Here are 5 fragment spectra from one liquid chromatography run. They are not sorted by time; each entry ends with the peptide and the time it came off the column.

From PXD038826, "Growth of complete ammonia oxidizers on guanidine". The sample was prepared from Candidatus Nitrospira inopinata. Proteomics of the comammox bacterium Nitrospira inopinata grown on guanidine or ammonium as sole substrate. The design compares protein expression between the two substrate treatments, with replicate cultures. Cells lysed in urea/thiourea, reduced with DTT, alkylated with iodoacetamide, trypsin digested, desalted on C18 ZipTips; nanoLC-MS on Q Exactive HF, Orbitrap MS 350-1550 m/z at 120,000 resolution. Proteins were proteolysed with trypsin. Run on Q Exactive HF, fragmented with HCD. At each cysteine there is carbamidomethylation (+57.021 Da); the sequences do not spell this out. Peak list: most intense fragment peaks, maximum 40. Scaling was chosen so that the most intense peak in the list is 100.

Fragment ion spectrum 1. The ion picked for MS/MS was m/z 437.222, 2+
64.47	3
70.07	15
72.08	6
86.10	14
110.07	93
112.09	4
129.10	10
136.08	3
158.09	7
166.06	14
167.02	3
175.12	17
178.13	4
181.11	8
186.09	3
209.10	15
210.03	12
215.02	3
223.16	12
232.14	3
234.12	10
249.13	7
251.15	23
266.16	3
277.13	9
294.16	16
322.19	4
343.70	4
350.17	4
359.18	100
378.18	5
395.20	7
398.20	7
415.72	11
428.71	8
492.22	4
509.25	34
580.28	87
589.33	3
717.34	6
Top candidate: (+43.01)-LHANYGR (probable, 90%)
Explained peaks:
175.12,y1
232.14,y2
395.20,y3
509.25,y4
580.28,y5
717.34,y6
359.18,y6^2
294.16,b2
158.09,y1-17
378.18,y3-17
492.22,y4-17
129.10,a1
266.16,a2
428.71,prec-17^2
181.11,HA-28 internal
186.09,AN internal
209.10,HA internal
86.10,imm L/I
110.07,imm H
112.09,imm R-17
136.08,imm Y
tR = 15.2 min

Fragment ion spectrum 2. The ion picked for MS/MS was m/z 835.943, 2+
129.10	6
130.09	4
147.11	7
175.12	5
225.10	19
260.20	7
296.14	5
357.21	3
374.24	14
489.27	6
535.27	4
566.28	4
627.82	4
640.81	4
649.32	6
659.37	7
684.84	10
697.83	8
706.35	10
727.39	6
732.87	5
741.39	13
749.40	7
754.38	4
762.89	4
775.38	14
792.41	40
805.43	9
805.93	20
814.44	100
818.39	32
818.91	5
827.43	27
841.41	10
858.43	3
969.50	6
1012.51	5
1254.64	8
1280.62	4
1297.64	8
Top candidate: SHANRFQK(+43.01)GLDNLK (probable, 90%)
Explained peaks:
147.11,y1
260.20,y2
374.24,y3
489.27,y4
659.37,y6
225.10,b2
296.14,b3
566.28,b5
841.41,b7
1012.51,b8
535.27,b9^2
1297.64,b11
649.32,b11^2
706.35,b12^2
762.89,b13^2
129.10,y1-18
130.09,y1-17
357.21,y3-17
1280.62,b11-17
640.81,b11-17^2
697.83,b12-17^2
754.38,b13-17^2
827.43,prec-17^2
tR = 18.7 min

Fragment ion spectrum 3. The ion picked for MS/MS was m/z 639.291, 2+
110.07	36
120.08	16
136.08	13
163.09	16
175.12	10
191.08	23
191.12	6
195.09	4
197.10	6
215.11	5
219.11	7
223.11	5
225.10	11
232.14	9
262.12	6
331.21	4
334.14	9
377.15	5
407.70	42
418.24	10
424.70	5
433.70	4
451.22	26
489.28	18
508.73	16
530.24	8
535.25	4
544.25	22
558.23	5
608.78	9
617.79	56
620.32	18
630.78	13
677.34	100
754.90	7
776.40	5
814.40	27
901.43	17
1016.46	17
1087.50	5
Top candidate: (+43.01)-FADSHGMASVGR (probable, 90%)
Explained peaks:
175.12,y1
232.14,y2
331.21,y3
418.24,y4
489.28,y5
620.32,y6
677.34,y7
814.40,y8
407.70,y8^2
901.43,y9
451.22,y9^2
1016.46,y10
508.73,y10^2
1087.50,y11
544.25,y11^2
191.08,b1
262.12,b2
377.15,b3
215.11,y2-17
535.25,y11-18^2
163.09,a1
630.78,prec-17^2
195.09,HG internal
197.10,SH-28 internal
225.10,SH internal
110.07,imm H
120.08,imm F
tR = 28.7 min

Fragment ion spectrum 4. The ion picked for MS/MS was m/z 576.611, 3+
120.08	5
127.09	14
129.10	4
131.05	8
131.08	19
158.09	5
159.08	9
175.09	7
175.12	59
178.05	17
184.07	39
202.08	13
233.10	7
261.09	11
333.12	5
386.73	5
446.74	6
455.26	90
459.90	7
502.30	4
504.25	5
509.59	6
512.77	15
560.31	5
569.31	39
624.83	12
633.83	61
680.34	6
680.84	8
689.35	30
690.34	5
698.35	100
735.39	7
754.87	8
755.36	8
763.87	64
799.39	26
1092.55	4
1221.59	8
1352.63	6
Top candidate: (+43.01)-SAMEELDHNRIVDR (probable, 90%)
Explained peaks:
175.12,y1
502.30,y4
386.73,y6^2
455.26,y7^2
512.77,y8^2
569.31,y9^2
633.83,y10^2
698.35,y11^2
763.87,y12^2
509.59,y12^3
799.39,y13^2
131.05,b1
202.08,b2
333.12,b3
158.09,y1-17
446.74,y7-17^2
504.25,y8-17^2
560.31,y9-18^2
624.83,y10-18^2
689.35,y11-18^2
754.87,y12-18^2
755.36,y12-17^2
184.07,b2-18
233.10,ME-28 internal
261.09,ME internal
tR = 31.9 min

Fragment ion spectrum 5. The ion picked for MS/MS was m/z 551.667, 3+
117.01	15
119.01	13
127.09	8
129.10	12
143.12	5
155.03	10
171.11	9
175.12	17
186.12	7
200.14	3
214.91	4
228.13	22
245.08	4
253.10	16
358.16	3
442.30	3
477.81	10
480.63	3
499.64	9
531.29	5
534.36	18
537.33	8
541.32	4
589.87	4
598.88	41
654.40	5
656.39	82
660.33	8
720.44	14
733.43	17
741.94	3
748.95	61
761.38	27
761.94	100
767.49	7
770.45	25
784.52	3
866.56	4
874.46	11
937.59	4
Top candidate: IGK(+43.01)DELAVLLINRR (probable, 85%)
Explained peaks:
175.12,y1
784.52,y6
442.30,y7^2
477.81,y8^2
534.36,y9^2
598.88,y10^2
656.39,y11^2
741.94,y12^2
770.45,y13^2
171.11,b2
541.32,y4-17
654.40,y5-17
767.49,y6-17
866.56,y7-17
937.59,y8-17
589.87,y10-18^2
733.43,y12-17^2
761.94,y13-17^2
143.12,a2
200.14,IN-28 internal
228.13,IN internal
245.08,DE internal
358.16,DEL internal
tR = 49.3 min